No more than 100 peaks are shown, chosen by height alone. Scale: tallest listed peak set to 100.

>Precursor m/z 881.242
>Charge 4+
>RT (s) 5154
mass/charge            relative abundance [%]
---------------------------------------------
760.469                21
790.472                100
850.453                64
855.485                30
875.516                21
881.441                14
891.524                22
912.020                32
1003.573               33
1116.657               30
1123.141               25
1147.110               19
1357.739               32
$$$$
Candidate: (ac)-ATLK(tmtpro)DQLIY(ph)NLLK(tmtpro)EEQTPQNK(tmtpro)
ID confidence: 90%
Monoisotopic mass: 3520.9364 Da
Matched intensity: 92%
Protein match: L-lactate dehydrogenase A chain (LDHA, P00338)
Species: Homo sapiens
Ions assigned:
mz,ion
790.472,y4+
850.453,b11++
855.485,y9++
875.516,b5+
891.524,y5+
912.020,y10++
1003.573,b6+
1116.657,b7+
1123.141,b13++
1147.110,y13++
1357.739,b17-H2O++

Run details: The biological source of the sample is Homo sapiens. Conditions of this sample: strain: Cuto28 (ROS1 fusion lung adenocarcinoma cell line); material: cells. The protein sample was treated with trypsin for digestion. Measured on Q Exactive.